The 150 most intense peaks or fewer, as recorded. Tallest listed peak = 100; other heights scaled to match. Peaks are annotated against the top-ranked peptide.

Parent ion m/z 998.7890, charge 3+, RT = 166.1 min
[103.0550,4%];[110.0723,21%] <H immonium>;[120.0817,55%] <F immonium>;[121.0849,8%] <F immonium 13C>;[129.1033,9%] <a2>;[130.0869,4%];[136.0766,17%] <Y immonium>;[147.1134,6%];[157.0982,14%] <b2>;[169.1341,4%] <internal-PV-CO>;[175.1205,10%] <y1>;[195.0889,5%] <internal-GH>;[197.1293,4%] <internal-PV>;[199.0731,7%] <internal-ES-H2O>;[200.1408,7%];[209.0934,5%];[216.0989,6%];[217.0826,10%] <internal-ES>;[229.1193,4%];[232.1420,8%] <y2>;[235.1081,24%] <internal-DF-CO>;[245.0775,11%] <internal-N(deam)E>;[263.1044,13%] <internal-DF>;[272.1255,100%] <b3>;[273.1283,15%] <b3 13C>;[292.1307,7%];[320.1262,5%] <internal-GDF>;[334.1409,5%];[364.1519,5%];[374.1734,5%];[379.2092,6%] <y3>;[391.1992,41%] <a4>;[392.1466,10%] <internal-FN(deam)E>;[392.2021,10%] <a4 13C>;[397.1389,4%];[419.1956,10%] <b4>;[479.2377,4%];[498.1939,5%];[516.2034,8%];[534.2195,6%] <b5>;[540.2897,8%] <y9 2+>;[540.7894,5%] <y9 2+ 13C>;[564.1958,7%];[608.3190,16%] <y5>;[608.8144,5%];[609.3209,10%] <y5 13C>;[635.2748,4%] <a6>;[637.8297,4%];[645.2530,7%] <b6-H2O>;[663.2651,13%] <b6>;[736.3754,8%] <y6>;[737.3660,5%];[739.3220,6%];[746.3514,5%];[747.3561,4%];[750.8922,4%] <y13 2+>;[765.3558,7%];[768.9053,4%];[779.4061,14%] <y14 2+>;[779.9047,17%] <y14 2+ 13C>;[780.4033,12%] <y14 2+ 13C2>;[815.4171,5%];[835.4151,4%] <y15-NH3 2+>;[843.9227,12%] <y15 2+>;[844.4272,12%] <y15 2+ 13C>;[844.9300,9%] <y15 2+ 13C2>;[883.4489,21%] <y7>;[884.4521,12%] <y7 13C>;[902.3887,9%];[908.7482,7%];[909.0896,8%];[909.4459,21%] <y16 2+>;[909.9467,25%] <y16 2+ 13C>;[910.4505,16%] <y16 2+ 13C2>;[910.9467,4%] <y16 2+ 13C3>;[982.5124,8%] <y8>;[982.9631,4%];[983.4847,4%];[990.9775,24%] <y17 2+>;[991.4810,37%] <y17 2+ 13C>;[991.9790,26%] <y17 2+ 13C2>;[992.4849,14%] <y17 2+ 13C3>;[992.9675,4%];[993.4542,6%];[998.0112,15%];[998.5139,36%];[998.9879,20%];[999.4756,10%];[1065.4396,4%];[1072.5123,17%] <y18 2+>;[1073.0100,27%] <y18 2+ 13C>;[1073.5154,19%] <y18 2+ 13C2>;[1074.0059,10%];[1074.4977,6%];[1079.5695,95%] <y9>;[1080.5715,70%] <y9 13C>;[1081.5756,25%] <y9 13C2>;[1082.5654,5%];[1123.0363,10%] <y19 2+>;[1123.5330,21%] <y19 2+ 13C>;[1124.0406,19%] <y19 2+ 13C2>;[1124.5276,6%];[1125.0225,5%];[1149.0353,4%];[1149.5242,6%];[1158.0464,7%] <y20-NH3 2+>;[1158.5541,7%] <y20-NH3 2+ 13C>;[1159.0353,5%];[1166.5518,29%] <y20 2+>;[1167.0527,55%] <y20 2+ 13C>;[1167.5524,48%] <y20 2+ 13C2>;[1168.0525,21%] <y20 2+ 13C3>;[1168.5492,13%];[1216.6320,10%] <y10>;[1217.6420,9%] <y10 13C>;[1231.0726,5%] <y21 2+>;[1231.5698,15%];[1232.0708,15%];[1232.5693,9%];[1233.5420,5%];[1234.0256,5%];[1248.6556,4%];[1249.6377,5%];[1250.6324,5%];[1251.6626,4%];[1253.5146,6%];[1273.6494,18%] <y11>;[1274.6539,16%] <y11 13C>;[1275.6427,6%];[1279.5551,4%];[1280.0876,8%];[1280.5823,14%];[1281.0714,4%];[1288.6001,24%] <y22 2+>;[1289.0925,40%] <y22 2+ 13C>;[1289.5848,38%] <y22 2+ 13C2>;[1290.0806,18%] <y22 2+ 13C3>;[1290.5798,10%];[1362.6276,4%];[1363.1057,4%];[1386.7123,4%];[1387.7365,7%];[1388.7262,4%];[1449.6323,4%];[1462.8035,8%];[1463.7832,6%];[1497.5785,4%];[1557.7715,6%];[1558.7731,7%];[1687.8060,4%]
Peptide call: VGDFN(deam)ESTYYMEGNLGHPVFQTQFGR (99%)
Explained intensity: 74% | Bond coverage: 22 of 25 | Protein's organism: Homo sapiens | Precursor neutral mass: 2993.345 Da | Order not shown by the fragments: V1-G2, N14-L15, T22-Q23

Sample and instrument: Species of origin: Homo sapiens. Conditions of this sample: method: Q Exactive, LC-MS/MS. The digest was prepared with trypsin. Fragmentation was done with HCD.